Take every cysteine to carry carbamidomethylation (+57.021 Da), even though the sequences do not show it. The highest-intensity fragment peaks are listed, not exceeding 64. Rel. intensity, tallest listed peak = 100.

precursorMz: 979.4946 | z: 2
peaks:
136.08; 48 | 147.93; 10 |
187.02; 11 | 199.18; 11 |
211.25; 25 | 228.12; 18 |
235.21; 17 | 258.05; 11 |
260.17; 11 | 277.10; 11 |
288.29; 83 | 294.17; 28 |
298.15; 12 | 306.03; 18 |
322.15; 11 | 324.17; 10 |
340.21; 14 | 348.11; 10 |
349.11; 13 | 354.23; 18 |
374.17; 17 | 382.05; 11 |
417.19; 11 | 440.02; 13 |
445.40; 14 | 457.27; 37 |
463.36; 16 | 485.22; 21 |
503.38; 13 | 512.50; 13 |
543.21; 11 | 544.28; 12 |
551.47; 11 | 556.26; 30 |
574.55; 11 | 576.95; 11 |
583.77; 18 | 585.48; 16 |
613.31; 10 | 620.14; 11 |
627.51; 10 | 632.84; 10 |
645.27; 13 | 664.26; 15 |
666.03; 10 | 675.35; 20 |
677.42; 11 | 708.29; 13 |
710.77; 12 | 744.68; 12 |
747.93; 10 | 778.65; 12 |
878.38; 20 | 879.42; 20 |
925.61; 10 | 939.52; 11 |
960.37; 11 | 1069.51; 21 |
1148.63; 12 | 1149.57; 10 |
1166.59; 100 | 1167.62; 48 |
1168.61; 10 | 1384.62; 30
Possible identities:
1) EPLYAAFPGSHLTNGDLR [firm]
Elemental formula: C88H132N24O27; Calculated monoisotopic mass: 1956.9694 Da; Precursor error: +2.7 ppm; Bond coverage: 8 of 17
Fragment ions:
* 288.29 = y2
* 675.35 = y6
* 925.61 = y8
* 1069.51 = y10
* 1166.59 = y11
* 583.77 = y11^2
* 340.21 = b3
* 503.38 = b4
* 645.27 = b6
* 322.15 = b3-H2O
* 485.22 = b4-H2O
* 199.18 = a2
* 556.26 = b5-H2O or y5-H2O
* 1384.62 = y13 or b13
* 136.08 = imm(Y)
* 1167.62 = y11 13C

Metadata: Derived from Rattus norvegicus. Peptides were generated by digestion with trypsin. Recorded on Orbitrap Fusion. Fragments were measured at unit resolution, so match them within 0.5 m/z.